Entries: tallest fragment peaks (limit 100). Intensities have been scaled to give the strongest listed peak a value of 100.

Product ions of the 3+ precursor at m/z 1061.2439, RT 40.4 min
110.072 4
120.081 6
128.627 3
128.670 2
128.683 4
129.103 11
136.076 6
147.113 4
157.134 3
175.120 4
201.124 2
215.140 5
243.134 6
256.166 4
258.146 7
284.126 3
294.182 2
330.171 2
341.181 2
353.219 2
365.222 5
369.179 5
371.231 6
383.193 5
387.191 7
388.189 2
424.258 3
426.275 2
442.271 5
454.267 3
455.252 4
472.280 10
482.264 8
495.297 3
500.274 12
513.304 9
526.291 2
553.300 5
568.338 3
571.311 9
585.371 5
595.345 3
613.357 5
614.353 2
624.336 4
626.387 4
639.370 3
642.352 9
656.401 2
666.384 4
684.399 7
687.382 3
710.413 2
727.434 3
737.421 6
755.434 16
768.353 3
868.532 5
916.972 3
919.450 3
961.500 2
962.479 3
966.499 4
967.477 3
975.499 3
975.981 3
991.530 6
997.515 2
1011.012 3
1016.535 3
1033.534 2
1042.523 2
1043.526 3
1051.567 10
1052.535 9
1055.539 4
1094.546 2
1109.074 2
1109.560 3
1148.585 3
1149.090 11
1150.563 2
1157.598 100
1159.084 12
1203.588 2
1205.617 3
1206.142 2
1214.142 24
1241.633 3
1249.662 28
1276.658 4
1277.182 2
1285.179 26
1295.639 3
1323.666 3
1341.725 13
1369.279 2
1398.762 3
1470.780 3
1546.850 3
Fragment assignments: 1157.598: y22 2+, 1249.662: y24 2+, 1285.179: y25 2+, 1214.142: y23 2+, 755.434: b8, 1341.725: y26 2+, 500.274: b5, 129.103: y1-H2O, 1149.090: y22-NH3 2+, 1051.567: y20 2+, 472.280: a5, 482.264: b5-H2O, 387.191: b4, 684.399: b7, 258.146: int. SGL, 737.421: b8-H2O, 243.134: b2, 371.231: int. SGLL, 991.530: y9, 120.081: immonium F, 365.222: y3, 868.532: b9, 369.179: b4-H2O, 383.193: int. PDAV, 215.140: a2, 613.357: b6, 666.384: b7-H2O, 256.166: int. LAA, 1276.658: y25-NH3 2+, 966.499: y18 2+, 147.113: y1, 916.972: y17 2+, 727.434: a8, 595.345: b6-H2O, 1148.585: y22-H2O 2+, 284.126: int. PDA, 1546.850: y14, 1205.617: y23-NH3 2+, 656.401: a7, 353.219: int. AAIP, 294.182: y2, 330.171: b3, 1109.074: y21 2+
Rank 1: LESGLLAAIPDAVVNGDTANRLPNTSNIAFK
Confidence: 99%
Modified residues: none
Formula: C139H229N39O46
Error: +10.0 ppm
From protein: Cysteine desulfurase (DVU_0664, Q72EB4)
Species: Nitratidesulfovibrio vulgaris
Order not fixed by the main ion series: L1-E2, A12-V13, N15-D17, T18-L22, P23-I28

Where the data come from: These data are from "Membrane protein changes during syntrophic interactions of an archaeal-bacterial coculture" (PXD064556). The study covers Nitratidesulfovibrio vulgaris str. Hildenborough and Methanococcus maripaludis S2. The sample: material: whole cells; medium: CCMA medium, anaerobic, 37 °C; time: stationary phase. Enzyme used for proteolysis: trypsin. Acquired on Orbitrap Exploris 480 with HCD.